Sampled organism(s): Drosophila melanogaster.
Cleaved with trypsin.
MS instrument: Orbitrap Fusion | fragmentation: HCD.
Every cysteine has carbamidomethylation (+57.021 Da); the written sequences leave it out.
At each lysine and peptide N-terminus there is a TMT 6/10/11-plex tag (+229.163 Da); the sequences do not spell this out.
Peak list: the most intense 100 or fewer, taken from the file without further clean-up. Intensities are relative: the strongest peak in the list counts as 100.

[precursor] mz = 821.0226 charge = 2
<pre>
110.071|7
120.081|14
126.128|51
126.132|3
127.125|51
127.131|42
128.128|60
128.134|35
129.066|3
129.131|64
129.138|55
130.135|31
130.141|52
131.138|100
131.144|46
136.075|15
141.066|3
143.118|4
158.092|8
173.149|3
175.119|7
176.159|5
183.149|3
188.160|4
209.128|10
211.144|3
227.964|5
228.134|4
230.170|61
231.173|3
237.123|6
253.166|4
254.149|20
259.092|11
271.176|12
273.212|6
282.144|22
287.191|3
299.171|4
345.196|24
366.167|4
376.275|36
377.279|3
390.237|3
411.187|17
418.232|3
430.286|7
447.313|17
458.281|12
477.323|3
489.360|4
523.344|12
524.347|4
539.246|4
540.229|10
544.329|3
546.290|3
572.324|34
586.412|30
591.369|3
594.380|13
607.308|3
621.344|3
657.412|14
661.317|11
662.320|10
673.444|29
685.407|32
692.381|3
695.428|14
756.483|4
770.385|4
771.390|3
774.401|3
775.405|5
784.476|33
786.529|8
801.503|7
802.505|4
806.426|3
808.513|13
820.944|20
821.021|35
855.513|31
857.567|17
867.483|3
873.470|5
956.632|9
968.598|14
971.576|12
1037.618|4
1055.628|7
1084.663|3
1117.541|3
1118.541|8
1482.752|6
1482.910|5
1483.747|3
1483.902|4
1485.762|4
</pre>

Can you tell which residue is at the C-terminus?
Lysine, symbol K.

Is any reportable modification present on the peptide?
Modifications to report: none.

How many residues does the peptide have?
Residue count: 11.

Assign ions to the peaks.
- y1, 376.275
- y2, 489.360
- y3, 586.412
- y4, 673.444
- y5, 786.529
- y6, 857.567
- y7, 956.632
- b1, 345.196
- b2, 458.281
- b3, 572.324
- b4, 685.407
- b5, 784.476
- b6, 855.513
- b7, 968.598
- b8, 1055.628
- b8-H2O, 1037.618
- a2, 430.286
- a3, 544.329
- a4, 657.412
- a5, 756.483
- prec 2+, 821.021
- whole tag, 230.170
- reporter, 126.128
- reporter, 126.132
- reporter, 127.125
- reporter, 127.131
- reporter, 128.128
- reporter, 128.134
- reporter, 129.131
- reporter, 129.138
- reporter, 130.135
- reporter, 130.141
- reporter, 131.138
- reporter, 131.144
- whole tag iso1, 231.173
- y1 iso1, 377.279

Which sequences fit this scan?
  DINLVAISPLK (firm)